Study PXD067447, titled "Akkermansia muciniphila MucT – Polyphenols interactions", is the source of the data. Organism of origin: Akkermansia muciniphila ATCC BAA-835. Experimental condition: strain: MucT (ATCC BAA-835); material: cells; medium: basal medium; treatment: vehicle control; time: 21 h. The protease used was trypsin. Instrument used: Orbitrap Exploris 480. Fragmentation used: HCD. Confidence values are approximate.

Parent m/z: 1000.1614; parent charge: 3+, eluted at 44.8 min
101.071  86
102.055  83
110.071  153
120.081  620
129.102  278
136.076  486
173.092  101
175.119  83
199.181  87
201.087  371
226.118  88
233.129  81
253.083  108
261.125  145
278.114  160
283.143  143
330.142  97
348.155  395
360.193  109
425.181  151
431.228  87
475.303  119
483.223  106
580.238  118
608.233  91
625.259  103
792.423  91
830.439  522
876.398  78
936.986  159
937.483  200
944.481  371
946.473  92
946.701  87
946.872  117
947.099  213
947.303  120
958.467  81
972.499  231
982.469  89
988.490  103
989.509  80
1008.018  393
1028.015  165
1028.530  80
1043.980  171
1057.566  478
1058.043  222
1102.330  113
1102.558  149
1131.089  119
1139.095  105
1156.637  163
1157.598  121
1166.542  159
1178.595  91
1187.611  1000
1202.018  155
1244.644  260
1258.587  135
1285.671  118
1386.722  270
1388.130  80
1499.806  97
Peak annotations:
1187.611 → y_22++
120.081 → Imm-F
830.439 → y_7+
136.076 → Imm-Y
1057.566 → y_9+
348.155 → b_3+
1008.018 → y_19++
944.481 → y_8+
201.087 → b_2+
129.102 → y_1-H2O+
1386.722 → y_12+
1244.644 → y_23++
972.499 → y_18++
937.483 → y_17++ iso1
1156.637 → y_10+
278.114 → internal YN
936.986 → y_17++
425.181 → internal FYN
261.125 → internal PY
475.303 → y_4+
1285.671 → y_11+
360.193 → internal PYV
1139.095 → y_21++
625.259 → b_5+
173.092 → a_2+
330.142 → b_3-H2O+
1499.806 → y_13+
1178.595 → y_22-H2O++
608.233 → b_5-NH3+
431.228 → internal PYVA
101.071 → Imm-Q
102.055 → a_1+
233.129 → internal PY-CO
Likeliest peptide: EAFYNPYVAAGMGQITEVINPEETRAK (secure, 99%)
Elemental formula: C133H204N34O43S; Theoretical neutral mass: 2997.4542 Da; Share of listed intensity explained: 68%; Backbone bonds with an ion: 16 of 26; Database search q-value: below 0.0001; Organism: Akkermansia muciniphila; Stretches of unproven order: E1-A2, Y7-V8, G11-Q14, P21-E23, T24-K27